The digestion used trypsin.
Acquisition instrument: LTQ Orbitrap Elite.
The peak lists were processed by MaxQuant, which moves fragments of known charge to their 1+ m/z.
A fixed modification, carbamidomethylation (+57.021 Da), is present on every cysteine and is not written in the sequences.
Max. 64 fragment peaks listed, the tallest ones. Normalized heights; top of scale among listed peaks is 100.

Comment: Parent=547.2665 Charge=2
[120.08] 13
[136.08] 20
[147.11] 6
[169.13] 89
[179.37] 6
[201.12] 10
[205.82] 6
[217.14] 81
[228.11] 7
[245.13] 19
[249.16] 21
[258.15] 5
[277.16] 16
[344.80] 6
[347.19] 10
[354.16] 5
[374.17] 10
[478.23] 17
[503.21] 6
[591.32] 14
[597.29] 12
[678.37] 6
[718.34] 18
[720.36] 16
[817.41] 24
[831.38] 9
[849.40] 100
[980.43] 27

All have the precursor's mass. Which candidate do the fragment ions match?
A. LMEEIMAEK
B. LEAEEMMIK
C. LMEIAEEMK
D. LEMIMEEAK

Best fit: A
A count of matched b and y ions gives 10 for A, 2 for B, 6 for C and 5 for D.

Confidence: very strong
Fragment assignments: y1 at 147.11, y3 at 347.19, y4 at 478.23, y5 at 591.32, y6 at 720.36, y7 at 849.40, y8 at 980.43, b2 at 245.13, b3 at 374.17, b4 at 503.21, y2-18 at 258.15, y7-18 at 831.38, a2 at 217.14